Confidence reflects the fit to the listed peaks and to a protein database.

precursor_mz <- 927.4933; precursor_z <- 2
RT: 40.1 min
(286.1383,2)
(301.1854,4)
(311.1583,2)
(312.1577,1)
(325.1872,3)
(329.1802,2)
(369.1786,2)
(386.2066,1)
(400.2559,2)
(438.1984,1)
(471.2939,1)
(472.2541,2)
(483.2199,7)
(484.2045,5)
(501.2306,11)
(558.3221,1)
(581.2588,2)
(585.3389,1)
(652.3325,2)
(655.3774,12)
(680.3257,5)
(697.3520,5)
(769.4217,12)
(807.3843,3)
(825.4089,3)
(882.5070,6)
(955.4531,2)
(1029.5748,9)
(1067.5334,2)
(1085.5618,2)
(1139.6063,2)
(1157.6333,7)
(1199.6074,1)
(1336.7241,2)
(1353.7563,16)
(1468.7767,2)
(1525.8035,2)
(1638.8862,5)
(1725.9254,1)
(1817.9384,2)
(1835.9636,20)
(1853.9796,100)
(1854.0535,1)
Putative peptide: QSLGDPVQFINPSAVGPK - 0.99
Mods: none
Calculated monoisotopic mass: 1852.9683 Da
Error: +2.0 ppm
Matched intensity: 87%
Cleavages seen: 14 of 17
Source protein: Protein-export membrane protein SecF (secF, A0A0H3C9F6)
Observed mass: 1852.972 Da
Peaks accounted for:
| m/z | ion |
|---|---|
| 1853.9796 | parent |
| 1353.7563 | y13 |
| 769.4217 | y8 |
| 655.3774 | y7 |
| 501.2306 | b5 |
| 1029.5748 | y10 |
| 483.2199 | b5-H2O |
| 1157.6333 | y11 |
| 882.5070 | y9 |
| 697.3520 | b7 |
| 484.2045 | b5-NH3 |
| 1638.8862 | y16 |
| 680.3257 | b7-NH3 |
| 301.1854 | y3 |
| 825.4089 | b8 |
| 325.1872 | internal-PVQ |
| 581.2588 | b6-NH3 |
| 1336.7241 | y13-NH3 |
| 286.1383 | internal-LGD |
| 1468.7767 | y14 |
| 369.1786 | b4-NH3 |
| 400.2559 | y4 |
| 1085.5618 | b10 |
| 955.4531 | b9-NH3 |
| 472.2541 | internal-PVQF |
| 1525.8035 | y15 |
| 329.1802 | b3 |
| 386.2066 | b4 |
| 1199.6074 | b11 |
| 312.1577 | b3-NH3 |
| 558.3221 | y6 |
| 1725.9254 | y17 |
| 471.2939 | y5 |
| 585.3389 | internal-PVQFI |

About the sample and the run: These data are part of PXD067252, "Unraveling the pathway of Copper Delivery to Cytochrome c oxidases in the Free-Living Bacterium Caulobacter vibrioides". Sample: Caulobacter vibrioides NA1000. Enzymatic digestion was performed using trypsin. The measurements were made on timsTOF Pro.